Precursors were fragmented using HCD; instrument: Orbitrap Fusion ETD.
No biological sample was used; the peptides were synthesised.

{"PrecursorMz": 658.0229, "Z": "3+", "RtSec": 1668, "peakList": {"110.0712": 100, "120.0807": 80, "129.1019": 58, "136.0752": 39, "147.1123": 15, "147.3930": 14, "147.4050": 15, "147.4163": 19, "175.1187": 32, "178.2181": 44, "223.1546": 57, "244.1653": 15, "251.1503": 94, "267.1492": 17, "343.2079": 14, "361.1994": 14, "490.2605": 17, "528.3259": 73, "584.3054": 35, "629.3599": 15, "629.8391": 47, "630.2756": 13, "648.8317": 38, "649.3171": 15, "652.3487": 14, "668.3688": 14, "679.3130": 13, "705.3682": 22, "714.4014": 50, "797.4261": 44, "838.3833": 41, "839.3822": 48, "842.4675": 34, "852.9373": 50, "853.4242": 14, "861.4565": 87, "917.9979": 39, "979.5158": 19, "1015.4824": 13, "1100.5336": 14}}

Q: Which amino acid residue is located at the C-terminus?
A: It is arginine (R).

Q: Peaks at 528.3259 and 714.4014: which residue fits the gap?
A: The match is tryptophan (W): gap 186.0755, residue mass 186.0793.

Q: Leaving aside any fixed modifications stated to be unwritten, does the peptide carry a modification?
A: No, none to report.

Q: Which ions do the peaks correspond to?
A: 110.0712 imm(H), 175.1187 y_1, 223.1546 a_2, 251.1503 b_2, 361.1994 b_3-H2O, 490.2605 y_7 2+, 528.3259 y_4, 584.3054 y_9 2+, 629.8391 b_11 2+, 648.8317 y_10 2+, 652.3487 precursor-NH3 3+, 705.3682 y_11 2+, 714.4014 y_5, 797.4261 y_13 2+, 842.4675 y_6, 852.9373 y_14-NH3 2+, 861.4565 y_14 2+, 917.9979 y_15 2+, 979.5158 y_7

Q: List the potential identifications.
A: HLQALLETSHQWPKQR
Confidence: 99%
Not ruled out: n/a

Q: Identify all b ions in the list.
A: b2 and b11.

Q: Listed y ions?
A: y1, y4, y5, y6, y7, y9, y10, y11, y13, y14 and y15.

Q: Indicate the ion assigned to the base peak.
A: What appears at m/z 110.0712 is imm(H), namely the immonium ion of histidine.